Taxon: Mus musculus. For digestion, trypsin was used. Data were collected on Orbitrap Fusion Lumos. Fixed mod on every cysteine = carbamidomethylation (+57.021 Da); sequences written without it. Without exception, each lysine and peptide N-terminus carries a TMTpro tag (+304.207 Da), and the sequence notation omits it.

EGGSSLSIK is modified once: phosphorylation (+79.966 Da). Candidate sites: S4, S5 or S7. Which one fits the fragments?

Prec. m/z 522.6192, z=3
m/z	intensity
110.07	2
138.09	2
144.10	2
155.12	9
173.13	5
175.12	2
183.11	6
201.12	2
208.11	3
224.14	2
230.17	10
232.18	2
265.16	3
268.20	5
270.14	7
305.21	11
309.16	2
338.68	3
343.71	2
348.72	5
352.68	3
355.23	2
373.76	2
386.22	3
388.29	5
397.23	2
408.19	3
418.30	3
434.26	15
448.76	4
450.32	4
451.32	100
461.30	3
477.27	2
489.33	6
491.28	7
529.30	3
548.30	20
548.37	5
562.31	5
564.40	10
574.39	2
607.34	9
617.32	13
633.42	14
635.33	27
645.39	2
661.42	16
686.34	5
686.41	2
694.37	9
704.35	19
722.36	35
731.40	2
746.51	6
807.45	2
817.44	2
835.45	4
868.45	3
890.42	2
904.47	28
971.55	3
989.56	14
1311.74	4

The site of modification is S7; the peptide is EGGSSLS[+79.9663]IK. Checked against b5+ at 722.36, y3+ at 731.40 and b6+ at 835.45: S7 fits, no fit for S5. b4+ at 635.33, b5+ at 722.36 and b6+ at 835.45 will fit S7 but will not fit S4.

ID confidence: 0.99
Assignments: {"internal-SL-CO": 173.13, "internal-SL-H2O": 183.11, "internal-SL": 201.12, "tag ion": 305.21, "y4-H3PO4++": 373.76, "b1+": 434.26, "y1+": 451.32, "b2+": 491.28, "b3+": 548.30, "y2+": 564.40, "a4+": 607.34, "b4-H2O+": 617.32, "y3-H3PO4+": 633.42, "b4+": 635.33, "a5+": 694.37, "b5-H2O+": 704.35, "b5+": 722.36, "y3+": 731.40, "y4-H3PO4+": 746.51, "a6+": 807.45, "b6-H2O+": 817.44, "b6+": 835.45, "b7-H3PO4+": 904.47}